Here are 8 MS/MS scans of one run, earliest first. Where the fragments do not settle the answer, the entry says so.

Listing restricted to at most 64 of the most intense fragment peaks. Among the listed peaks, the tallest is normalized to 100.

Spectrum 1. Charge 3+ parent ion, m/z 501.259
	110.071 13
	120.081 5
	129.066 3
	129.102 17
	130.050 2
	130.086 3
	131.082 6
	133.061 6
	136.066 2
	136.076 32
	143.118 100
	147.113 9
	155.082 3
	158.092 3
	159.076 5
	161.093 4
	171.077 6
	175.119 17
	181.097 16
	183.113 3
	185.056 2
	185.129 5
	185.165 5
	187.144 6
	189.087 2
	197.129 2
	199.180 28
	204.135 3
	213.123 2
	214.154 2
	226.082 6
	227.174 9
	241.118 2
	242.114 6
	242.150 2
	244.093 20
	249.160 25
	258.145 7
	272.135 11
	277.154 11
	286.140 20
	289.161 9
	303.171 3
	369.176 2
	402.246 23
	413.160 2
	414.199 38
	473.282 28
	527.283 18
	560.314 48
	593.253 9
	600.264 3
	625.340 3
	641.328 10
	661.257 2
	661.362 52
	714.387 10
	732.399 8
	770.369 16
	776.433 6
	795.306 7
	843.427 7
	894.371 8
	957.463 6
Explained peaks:
* 175.119 = y1+ +R
* 289.161 = y2+ +N
* 402.246 = y3+ +I
* 473.282 = y4+ +A
* 560.314 = y5+ +S
* 661.362 = y6+ +T
* 732.399 = y7+ +A
* 286.140 = b2+ +(cam)-ID
* 414.199 = b3+ +Q
* 527.283 = b4+ +L
* 641.328 = b5+ +N
* 770.369 = b6+ +E
* 158.092 = y1-NH3+
* 272.135 = y2-NH3+
* 714.387 = y7-H2O+
* 843.427 = y8-H2O+
* 143.118 = a1+
* 258.145 = a2+
* 131.082 = internal SA-CO
* 159.076 = internal SA
* 161.093 = internal TS-CO
* 171.077 = internal TS-H2O
* 185.129 = internal AI
* 189.087 = internal TS
* 214.154 = internal QL-CO
* 242.150 = internal QL
* 244.093 = internal DQ
Ranked matches:
* (cam)-IDQLNEATSAINR, 75%

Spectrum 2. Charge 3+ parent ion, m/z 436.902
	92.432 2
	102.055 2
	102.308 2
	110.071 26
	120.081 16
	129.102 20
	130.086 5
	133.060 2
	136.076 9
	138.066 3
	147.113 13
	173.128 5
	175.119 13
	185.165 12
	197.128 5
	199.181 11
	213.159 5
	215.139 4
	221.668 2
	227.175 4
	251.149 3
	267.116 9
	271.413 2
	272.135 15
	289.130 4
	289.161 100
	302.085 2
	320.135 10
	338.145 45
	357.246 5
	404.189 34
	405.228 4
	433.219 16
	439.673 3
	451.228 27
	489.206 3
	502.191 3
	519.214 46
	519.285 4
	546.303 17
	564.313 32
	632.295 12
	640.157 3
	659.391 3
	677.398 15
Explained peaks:
* 175.119 = y1+ +R
* 289.161 = y2+ +N
* 404.189 = y3+ +N(deam)
* 519.214 = y4+ +D
* 632.295 = y5+ +L
* 338.145 = b3+ +EAH
* 451.228 = b4+ +I
* 564.313 = b5+ +I
* 677.398 = b6+ +L
* 272.135 = y2-NH3+
* 502.191 = y4-NH3+
* 320.135 = b3-H2O+
* 433.219 = b4-H2O+
* 546.303 = b5-H2O+
* 659.391 = b6-H2O+
* 102.055 = a1+
* 199.181 = internal II-CO
* 227.175 = internal II
* 251.149 = internal HI
* 110.071 = H immonium
Ranked matches:
* EAHIILLDN(deam)NR, 98%
Bonds covered: 8 of 10

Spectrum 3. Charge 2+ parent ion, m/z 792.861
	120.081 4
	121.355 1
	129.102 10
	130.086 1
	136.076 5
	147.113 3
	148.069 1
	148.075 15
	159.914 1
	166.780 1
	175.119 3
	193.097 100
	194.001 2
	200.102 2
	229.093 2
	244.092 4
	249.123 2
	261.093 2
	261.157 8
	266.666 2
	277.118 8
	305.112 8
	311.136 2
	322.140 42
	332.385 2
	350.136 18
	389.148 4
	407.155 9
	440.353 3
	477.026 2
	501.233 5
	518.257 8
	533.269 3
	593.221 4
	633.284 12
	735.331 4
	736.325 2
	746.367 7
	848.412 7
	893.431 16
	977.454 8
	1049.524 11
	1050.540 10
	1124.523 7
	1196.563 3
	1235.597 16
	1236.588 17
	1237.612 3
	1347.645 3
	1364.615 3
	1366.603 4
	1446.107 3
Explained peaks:
* 147.113 = y1+ +K
* 261.157 = y2+ +N
* 518.257 = y4+ +QE
* 633.284 = y5+ +D
* 746.367 = y6+ +L
* 893.431 = y7+ +F
* 1049.524 = y9+ +GV
* 1235.597 = y11+ +GE
* 1364.615 = y12+ +E
* 350.136 = b2+ +(cam)-YE
* 407.155 = b3+ +G
* 593.221 = b5+ +EG
* 129.102 = y1-H2O+
* 130.086 = y1-NH3+
* 501.233 = y4-NH3+
* 389.148 = b3-H2O+
* 193.097 = a1+
* 322.140 = a2+
* 244.092 = internal DQ
* 120.081 = F immonium
* 136.076 = Y immonium
Ranked matches:
* (cam)-YEGEGVFLDQENK, 80%
* YE(cam)GEGVFLDQENK, 5%
From protein: Cytosol aminopeptidase (pepA, O25294) | Position in protein: 44-56

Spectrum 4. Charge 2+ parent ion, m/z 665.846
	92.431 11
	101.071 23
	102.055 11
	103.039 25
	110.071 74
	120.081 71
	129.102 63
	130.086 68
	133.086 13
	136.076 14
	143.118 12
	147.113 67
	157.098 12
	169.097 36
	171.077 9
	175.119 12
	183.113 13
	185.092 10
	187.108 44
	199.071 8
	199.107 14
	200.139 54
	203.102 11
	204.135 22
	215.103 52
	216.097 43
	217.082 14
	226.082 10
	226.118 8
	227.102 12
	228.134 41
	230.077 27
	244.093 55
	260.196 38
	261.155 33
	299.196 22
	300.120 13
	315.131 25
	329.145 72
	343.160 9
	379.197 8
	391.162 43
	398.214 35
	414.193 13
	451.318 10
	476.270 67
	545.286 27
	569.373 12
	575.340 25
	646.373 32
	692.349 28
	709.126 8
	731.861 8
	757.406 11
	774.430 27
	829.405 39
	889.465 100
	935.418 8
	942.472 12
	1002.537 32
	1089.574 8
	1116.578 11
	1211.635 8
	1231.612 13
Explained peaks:
* 147.113 = y1+ +K
* 260.196 = y2+ +I
* 476.270 = y4+ +SE
* 575.340 = y5+ +V
* 646.373 = y6+ +A
* 774.430 = y7+ +Q
* 889.465 = y8+ +N(deam)
* 1002.537 = y9+ +L
* 1116.578 = y10+ +N
* 1231.612 = y11+ +D
* 215.103 = b2+ +VD
* 329.145 = b3+ +N
* 129.102 = y1-H2O+
* 130.086 = y1-NH3+
* 757.406 = y7-NH3+
* 187.108 = a2+
* 315.131 = internal N(deam)QA
* 343.160 = internal DNL
* 101.071 = Q immonium
* 102.055 = E immonium
Ranked matches:
* VDNLN(deam)QAVSEIK, 98%
Bonds covered: 10 of 11 | From protein: Cag pathogenicity island protein (cagA, Q9RF16) | Position in protein: 785-796

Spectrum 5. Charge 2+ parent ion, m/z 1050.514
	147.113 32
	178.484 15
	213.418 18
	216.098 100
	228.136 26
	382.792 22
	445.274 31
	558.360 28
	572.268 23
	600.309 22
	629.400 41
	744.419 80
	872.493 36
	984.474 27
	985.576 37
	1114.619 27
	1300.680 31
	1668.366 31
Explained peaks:
* 147.113 = y1+ +K
* 445.274 = y4+ +NAL
* 558.360 = y5+ +I
* 629.400 = y6+ +A
* 744.419 = y7+ +N(deam)
* 872.493 = y8+ +Q
* 985.576 = y9+ +I
* 1114.619 = y10+ +E
* 216.098 = b2+ +TN
* 572.268 = b5+ +LNE
* 228.136 = internal NL
Ranked matches:
* TNLNENDANEIQN(deam)AINALK, 98%
Bonds covered: 10 of 18 | From protein: Chaperone protein DnaK (dnaK, P55994) | Position in protein: 549-567

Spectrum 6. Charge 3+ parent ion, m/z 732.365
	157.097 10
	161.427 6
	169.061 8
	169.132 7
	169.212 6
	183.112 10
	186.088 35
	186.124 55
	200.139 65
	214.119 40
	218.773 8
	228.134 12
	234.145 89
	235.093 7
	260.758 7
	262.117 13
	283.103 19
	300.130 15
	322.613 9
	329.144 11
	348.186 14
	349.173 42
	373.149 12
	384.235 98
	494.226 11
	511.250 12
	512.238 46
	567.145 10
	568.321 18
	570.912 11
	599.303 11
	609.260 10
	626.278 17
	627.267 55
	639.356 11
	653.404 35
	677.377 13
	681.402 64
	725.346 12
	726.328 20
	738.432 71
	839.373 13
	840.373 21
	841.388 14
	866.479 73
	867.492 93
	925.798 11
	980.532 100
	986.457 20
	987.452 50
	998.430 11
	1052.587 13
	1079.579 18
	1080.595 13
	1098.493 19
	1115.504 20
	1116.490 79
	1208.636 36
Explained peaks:
* 234.145 = y2+ +SK
* 349.173 = y3+ +N(deam)
* 512.238 = y4+ +Y
* 627.267 = y5+ +D
* 726.328 = y6+ +V
* 840.373 = y7+ +N
* 987.452 = y8+ +F
* 494.226 = y8++
* 1116.490 = y9+ +E
* 228.134 = b2+ +NL
* 384.235 = b3+ +R
* 568.321 = b5+ +PS
* 681.402 = b6+ +I
* 738.432 = b7+ +G
* 866.479 = b8+ +Q
* 980.532 = b9+ +N
* 1079.579 = b10+ +V
* 1208.636 = b11+ +E
* 609.260 = y5-H2O+
* 1098.493 = y9-H2O+
* 200.139 = a2+
* 186.088 = internal GQ
* 186.124 = internal NV-CO
* 214.119 = internal NV
* 262.117 = internal FN
* 300.130 = internal GQN
* 329.144 = internal NVD
Ranked matches:
* NLRPSIGQNVEFNVDYN(deam)SK, 50%
* NLRPSIGQNVEFN(deam)VDYNSK, 45%

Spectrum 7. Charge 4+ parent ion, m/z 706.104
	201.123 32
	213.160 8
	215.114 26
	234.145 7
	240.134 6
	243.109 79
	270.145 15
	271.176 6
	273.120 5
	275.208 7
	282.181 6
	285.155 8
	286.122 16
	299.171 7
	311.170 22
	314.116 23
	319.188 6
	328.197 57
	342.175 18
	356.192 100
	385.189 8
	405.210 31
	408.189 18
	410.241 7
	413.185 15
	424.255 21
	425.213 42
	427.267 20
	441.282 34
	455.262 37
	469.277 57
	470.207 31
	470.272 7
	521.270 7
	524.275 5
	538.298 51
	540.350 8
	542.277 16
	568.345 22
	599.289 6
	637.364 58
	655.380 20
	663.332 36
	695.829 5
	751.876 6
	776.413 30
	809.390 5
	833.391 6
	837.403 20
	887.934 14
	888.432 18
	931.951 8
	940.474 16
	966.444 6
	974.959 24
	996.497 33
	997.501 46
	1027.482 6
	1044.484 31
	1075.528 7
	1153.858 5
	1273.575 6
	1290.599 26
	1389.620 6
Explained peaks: none
Ranked matches: no reliable match

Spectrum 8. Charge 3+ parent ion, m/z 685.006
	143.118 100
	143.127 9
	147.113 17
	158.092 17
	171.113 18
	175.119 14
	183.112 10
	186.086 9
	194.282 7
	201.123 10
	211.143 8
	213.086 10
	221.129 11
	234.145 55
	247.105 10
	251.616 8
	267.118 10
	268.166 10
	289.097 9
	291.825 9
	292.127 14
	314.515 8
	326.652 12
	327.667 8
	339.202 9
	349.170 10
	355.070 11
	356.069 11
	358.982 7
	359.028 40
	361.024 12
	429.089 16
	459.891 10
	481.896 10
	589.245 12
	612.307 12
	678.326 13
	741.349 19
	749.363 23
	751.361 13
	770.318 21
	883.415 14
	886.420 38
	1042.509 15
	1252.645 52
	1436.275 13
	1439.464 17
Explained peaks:
* 175.119 = y1+ +R
* 678.326 = y6+
* 749.363 = y7+ +A
* 886.420 = y8+ +H
* 1042.509 = y10+ +GV
* 1252.645 = y12+ +PI
* 171.113 = b2+ +GL
* 158.092 = y1-NH3+
* 143.118 = a2+
* 268.166 = internal PIG
* 339.202 = internal QIP
Ranked matches:
* GLN(deam)GGC(cam)QIPIGVHASLMGDR, 85%
Bonds covered: 7 of 19 | From protein: Porphobilinogen deaminase (hemC, P56140) | Position in protein: 234-253

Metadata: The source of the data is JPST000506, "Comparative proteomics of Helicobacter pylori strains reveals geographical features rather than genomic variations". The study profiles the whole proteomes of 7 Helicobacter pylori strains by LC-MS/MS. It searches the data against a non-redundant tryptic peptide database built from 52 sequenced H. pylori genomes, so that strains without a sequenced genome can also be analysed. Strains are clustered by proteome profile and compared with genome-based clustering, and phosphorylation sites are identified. Sample conditions: organism: Helicobacter pylori. Cleavage enzyme: trypsin.